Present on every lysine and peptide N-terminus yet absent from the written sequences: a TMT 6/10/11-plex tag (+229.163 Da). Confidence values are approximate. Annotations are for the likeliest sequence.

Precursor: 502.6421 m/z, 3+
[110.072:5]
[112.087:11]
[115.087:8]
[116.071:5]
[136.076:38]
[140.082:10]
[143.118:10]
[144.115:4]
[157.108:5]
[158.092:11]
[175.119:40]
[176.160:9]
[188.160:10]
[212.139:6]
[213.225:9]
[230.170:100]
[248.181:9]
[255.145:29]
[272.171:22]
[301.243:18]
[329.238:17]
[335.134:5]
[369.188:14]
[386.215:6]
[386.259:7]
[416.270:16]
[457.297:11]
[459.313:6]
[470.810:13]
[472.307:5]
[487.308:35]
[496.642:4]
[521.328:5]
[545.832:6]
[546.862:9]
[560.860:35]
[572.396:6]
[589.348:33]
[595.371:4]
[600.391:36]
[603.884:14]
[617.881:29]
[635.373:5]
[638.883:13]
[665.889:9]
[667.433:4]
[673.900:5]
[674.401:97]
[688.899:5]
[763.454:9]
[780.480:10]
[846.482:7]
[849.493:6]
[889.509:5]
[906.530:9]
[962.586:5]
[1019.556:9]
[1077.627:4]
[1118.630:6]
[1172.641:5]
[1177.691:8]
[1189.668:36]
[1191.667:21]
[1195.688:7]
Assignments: 230.170 -> whole tag, 175.119 -> y1, 136.076 -> Imm-Y, 600.391 -> b4, 487.308 -> b3, 560.860 -> b6^2, 589.348 -> y8^2, 617.881 -> b7^2, 255.145 -> y2-17, 272.171 -> y2, 301.243 -> a1, 329.238 -> b1, 416.270 -> b2, 369.188 -> y3-17, 158.092 -> y1-17, 112.087 -> Imm-R-17, 906.530 -> y5, 763.454 -> b5, 1177.691 -> y8, 459.313 -> a3, 386.215 -> y3, 545.832 -> y7^2, 572.396 -> a4, 635.373 -> YKN internal, 472.307 -> KN internal, 157.108 -> y1-18, 521.328 -> YK internal, 889.509 -> y5-17, 496.642 -> prec-18^3
Putative peptide: VSALYKNPR (firm)
Modified residues: only the fixed ones
Precursor error: -5.8 ppm
Explained intensity: 59%
Cleavages seen: 8 of 8
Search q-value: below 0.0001
Precursor neutral mass: 1504.904 Da

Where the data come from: Sampled organism(s): Equus caballus. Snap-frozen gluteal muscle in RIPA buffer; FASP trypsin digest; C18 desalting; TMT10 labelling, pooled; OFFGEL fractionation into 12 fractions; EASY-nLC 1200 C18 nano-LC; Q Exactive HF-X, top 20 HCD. Conditions of this sample: strain: Warmblood; material: gluteus medius muscle; mixed groups: myofibrillar myopathy and control horses in one TMT10 set; extract: RIPA buffer protein extract, tryptic peptides. Enzyme used for proteolysis: trypsin.